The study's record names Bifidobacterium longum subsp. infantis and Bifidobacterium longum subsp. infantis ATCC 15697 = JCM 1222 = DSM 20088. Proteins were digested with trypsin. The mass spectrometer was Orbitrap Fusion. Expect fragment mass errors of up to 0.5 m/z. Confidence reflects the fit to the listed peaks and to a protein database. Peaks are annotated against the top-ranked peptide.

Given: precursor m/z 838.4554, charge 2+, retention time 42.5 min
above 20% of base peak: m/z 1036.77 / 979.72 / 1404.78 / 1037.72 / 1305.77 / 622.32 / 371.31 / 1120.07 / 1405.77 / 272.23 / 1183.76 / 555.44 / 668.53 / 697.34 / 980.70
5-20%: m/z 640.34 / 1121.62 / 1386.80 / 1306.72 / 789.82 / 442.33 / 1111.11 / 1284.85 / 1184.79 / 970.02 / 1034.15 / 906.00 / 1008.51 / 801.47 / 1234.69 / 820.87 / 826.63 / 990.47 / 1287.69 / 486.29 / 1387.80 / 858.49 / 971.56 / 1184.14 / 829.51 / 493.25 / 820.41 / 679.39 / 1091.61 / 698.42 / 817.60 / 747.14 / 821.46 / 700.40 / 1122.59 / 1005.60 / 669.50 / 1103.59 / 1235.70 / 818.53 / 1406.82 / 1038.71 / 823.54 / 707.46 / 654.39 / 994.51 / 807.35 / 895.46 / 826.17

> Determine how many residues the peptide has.
Residue count: 15.

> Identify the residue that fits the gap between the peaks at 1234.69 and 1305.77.
That is a gap of 71.08, so it matches alanine (A) (residue mass 71.04).

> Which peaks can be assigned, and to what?
272.23 = y2 | 371.31 = y3 | 442.33 = y4 | 555.44 = y5 | 668.53 = y6 | 979.72 = y9 | 1036.77 = y10 | 1183.76 = y11 | 1284.85 = y12 | 707.46 = y13^2 | 493.25 = b4 | 640.34 = b5 | 697.34 = b6 | 895.46 = b8 | 1008.51 = b9 | 1121.62 = b10 | 1234.69 = b11 | 1305.77 = b12 | 1404.78 = b13 | 622.32 = b5-18 | 679.39 = b6-18 | 990.47 = b9-18 | 1103.59 = b10-18 | 1287.69 = b12-18 | 1386.80 = b13-18 | 829.51 = prec-18^2 | 698.42 = b6 isotope | 980.70 = y9 isotope | 1037.72 = y10 isotope | 1122.59 = b10 isotope | 1235.70 = b11 isotope | 1306.72 = b12 isotope | 1387.80 = b13-18 isotope | 1405.77 = b13 isotope

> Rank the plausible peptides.
1. DFETFGPTLLLAVPR [near certain, 99%]

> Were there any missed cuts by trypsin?
No.

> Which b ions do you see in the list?
b4, b5, b6, b8, b9, b10, b11, b12 and b13.

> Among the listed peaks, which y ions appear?
y2, y3, y4, y5, y6, y9, y10, y11, y12 and y13.

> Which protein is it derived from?
Acyl-CoA synthetase (Blon_0607, B7GPI5, Bifidobacterium longum), residues 278 to 292.